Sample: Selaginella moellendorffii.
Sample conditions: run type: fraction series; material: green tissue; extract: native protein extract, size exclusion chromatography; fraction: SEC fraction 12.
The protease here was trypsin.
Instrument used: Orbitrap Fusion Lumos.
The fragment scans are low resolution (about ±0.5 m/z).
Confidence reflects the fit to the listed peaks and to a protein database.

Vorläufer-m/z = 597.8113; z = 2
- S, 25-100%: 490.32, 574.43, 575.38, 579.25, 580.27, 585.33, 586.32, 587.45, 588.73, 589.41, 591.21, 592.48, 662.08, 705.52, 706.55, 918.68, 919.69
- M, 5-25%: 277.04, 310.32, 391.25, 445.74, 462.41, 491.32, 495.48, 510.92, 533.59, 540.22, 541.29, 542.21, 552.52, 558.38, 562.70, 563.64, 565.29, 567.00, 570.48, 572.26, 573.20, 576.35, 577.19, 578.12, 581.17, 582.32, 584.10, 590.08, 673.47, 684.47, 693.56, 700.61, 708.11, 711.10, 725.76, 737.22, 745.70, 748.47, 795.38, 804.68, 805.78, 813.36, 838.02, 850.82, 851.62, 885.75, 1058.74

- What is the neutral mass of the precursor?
  1193.608 Da = 2 × (m/z − 1.00728).

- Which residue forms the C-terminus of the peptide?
  K, lysine.

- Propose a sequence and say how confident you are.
  FENVLPGQYK (confident)

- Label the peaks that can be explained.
  y2 310.32
y4 495.48
y5 592.48
y6 705.52
y7 804.68
y8 918.68
b3 391.25
b4 490.32
b6 700.61
a4 462.41
precursor-H2O++ 588.73
b4 isotope 491.32
y6 isotope 706.55
y7 isotope 805.78
y8 isotope 919.69

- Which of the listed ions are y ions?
  y2, y4, y5, y6, y7 and y8.

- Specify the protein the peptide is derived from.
  Carbohydrate-binding-like fold protein (SELMODRAFT_173602, D8RRP8), residues 536 to 545 (shared; other genes: 2).

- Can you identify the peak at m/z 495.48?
  For m/z 495.48, the assignment is y4: the last 4 residues (GQYK), charge 1+.

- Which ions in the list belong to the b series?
  b3, b4 and b6.